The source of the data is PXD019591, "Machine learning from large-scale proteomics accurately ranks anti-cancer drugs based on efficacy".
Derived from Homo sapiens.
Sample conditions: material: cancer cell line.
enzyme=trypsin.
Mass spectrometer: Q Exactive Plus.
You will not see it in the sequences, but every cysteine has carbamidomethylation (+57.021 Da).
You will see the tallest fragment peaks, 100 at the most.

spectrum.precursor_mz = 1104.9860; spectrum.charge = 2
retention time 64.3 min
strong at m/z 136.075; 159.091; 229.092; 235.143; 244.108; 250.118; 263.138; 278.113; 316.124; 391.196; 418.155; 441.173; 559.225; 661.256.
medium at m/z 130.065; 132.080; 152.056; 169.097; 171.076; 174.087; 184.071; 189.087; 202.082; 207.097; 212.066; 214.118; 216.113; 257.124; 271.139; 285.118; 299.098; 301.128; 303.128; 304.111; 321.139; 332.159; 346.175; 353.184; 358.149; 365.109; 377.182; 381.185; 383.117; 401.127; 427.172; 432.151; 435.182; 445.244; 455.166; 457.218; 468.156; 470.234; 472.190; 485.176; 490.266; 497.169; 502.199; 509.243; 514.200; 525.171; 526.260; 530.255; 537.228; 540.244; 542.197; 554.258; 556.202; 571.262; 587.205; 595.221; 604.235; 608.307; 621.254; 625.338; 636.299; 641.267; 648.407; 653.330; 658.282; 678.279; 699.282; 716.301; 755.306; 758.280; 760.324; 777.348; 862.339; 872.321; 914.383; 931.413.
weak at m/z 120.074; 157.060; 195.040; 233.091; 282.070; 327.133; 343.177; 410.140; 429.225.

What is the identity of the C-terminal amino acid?
T (threonine).

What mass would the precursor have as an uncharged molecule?
Applying (m/z − 1.00728) × 2 yields 2207.957 Da.

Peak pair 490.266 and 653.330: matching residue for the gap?
A difference of 163.064 is observed; it matches tyrosine (Y), residue mass 163.063.

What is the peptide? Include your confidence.
VYINYYDMNAANVGWNNST - very high

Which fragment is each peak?
136.075	imm. Y
159.091	imm. W
189.087	y2-H2O
207.097	y2
235.143	a2
257.124	internal NAA
263.138	b2
271.139	internal NVG
303.128	y3-H2O
304.111	y3-NH3
316.124	internal NNS
321.139	y3
343.177	internal VGW
358.149	internal GWN
391.196	internal YIN
410.140	internal YDM
418.155	y4-NH3
432.151	internal DMNA
435.182	y4
441.173	internal NYY
457.218	internal NVGW
472.190	internal GWNN
490.266	b4
502.199	internal WNNS
554.258	internal YINY
556.202	internal NYYD
604.235	y5-NH3
621.254	y5
636.299	b5-NH3
653.330	b5
661.256	y6-NH3
678.279	y6
760.324	y7-NH3
777.348	y7
914.383	b7-NH3
931.413	b7

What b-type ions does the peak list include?
b2, b4, b5 and b7.

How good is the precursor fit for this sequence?
Computed m/z 1104.9864, giving -0.3 ppm error.